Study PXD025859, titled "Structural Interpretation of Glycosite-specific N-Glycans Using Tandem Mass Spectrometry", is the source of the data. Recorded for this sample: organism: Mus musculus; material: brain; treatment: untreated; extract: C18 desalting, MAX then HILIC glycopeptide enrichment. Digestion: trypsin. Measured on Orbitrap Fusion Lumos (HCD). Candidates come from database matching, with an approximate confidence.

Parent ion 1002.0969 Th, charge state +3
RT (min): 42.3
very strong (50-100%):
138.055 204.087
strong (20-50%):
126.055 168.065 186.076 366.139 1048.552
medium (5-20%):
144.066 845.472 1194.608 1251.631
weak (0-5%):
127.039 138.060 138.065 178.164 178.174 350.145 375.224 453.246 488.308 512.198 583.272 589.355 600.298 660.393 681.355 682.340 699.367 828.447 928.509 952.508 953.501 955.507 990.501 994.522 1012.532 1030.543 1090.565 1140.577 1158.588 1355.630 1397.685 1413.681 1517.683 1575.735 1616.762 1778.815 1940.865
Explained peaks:
375.22: y3 +EVK
488.31: y4 +I
589.36: y5 +T
660.39: y6 +A
600.30: b6
699.37: b7 +V
453.25: b5-H2O
583.27: b6-NH3
681.36: b7-H2O
682.34: b7-NH3
138.06: ox HexNAc fragment
144.07: ox HexNAc fragment
168.07: ox HexNAc-2H2O
186.08: ox HexNAc-H2O
204.09: ox HexNAc
366.14: ox HexHexNAc
512.20: ox HexHexNAcFuc
845.47: Y0
1048.55: Y1
1194.61: Y1+Fuc
1251.63: Y2
1397.69: Y2+Fuc
1413.68: Y3
1575.74: Y4
Assignment: ANATIEVK with an N-glycan of about 2159 Da, composition not settled
Probability: 90%
Observed mass: 3003.269 Da